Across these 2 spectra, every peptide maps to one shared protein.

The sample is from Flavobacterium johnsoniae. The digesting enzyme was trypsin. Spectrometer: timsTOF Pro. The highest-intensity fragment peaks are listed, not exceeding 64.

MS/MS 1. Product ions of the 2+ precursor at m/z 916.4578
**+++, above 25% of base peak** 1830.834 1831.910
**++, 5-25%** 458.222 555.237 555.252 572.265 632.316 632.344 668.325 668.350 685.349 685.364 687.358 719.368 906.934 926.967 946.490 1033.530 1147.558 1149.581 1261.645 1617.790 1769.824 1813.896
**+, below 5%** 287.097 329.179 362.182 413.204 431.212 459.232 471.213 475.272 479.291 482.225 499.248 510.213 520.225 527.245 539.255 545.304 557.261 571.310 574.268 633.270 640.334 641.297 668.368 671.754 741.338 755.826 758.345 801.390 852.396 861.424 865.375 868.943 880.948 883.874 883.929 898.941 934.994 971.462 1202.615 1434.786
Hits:
1) TLNENINSNLSSAIEGR (0.99)
Marked peaks: y5 = 545.304, y6 = 632.344, y7 = 719.368, y9 = 946.490, y10 = 1033.530, y11 = 1147.558, y15 = 1617.790, b3 = 329.179, b4 = 458.222, b5 = 572.265, b6 = 685.349, b5-NH3 = 555.237, b6-NH3 = 668.325, precursor = 1831.910

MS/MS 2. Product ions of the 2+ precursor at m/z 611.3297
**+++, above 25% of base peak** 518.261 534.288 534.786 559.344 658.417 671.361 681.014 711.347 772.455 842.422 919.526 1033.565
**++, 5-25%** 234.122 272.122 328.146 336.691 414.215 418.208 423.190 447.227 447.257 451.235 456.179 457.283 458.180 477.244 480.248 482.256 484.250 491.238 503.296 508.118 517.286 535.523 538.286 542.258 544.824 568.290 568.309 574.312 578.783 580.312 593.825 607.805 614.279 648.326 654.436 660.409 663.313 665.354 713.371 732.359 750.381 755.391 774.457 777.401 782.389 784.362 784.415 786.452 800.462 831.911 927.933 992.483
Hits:
1) STNFNVLDALK (0.99)
Marked peaks: y5 = 559.344, y6 = 658.417, y7 = 772.455, y8 = 919.526, y9 = 1033.565, y9 2+ = 517.286, b6 = 663.313

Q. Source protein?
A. SusC-like TonB-dependent receptor (Fjoh_3802, A5FDB2).

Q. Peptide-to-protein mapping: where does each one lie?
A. TLNENINSNLSSAIEGR (234-250), STNFNVLDALK (574-584).

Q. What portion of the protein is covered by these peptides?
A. 2% of the protein: 28 of 1211 residues.